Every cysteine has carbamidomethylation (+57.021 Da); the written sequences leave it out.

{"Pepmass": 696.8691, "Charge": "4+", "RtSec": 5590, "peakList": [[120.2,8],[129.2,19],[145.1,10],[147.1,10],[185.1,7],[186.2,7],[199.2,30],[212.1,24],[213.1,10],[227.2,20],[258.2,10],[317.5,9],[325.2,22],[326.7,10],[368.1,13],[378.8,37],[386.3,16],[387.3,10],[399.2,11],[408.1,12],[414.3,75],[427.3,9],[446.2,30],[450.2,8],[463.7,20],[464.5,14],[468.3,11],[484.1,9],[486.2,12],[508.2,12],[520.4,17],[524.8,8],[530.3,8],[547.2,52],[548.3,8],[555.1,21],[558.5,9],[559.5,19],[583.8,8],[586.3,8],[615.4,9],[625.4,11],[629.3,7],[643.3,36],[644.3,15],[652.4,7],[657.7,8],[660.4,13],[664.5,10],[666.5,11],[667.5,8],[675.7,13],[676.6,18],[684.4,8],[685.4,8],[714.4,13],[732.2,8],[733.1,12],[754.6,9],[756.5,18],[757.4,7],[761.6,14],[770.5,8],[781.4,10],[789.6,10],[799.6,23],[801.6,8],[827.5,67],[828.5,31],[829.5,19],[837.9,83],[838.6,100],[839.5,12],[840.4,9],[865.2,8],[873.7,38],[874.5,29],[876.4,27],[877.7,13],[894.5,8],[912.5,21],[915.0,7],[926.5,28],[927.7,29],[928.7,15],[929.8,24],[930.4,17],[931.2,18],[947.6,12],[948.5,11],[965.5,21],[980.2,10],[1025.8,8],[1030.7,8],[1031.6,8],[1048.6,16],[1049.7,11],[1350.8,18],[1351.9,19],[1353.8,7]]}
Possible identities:
1. HGFTSLLAVIAPNLPCKPN(+0.98)TLMFNK: moderate
Measured neutral mass: 2783.447 Da
What each peak is: y14++ = 837.9 | b8++ = 414.3 | b8 = 827.5 | y9++ = 547.2 | y15++ = 873.7 | b7++ = 378.8 | b6 = 643.3 | b8 isotope = 828.5 | b9 = 926.5 | y8 = 965.5 | y11 isotope = 1351.9 | y1-H2O = 129.2 | y11 = 1350.8 | b7 = 756.5 | b10++ = 520.4 | b6 isotope = 644.3 | y3 = 408.1 | y8-H2O = 947.6 | b6-H2O = 625.4 | y13++ = 789.6 | y1 = 147.1 | b5 = 530.3 | immonium F = 120.2 | y12++ = 732.2 | y5 = 652.4 | b7 isotope = 757.4

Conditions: The sample was sourced from Methylorubrum extorquens PA1. Sample conditions: strain: PA1; material: bacterial cells. The protease used was trypsin. Note that the data were acquired on Orbitrap Fusion with HCD fragmentation. Low-resolution MS/MS; allow 0.5 m/z on fragment masses.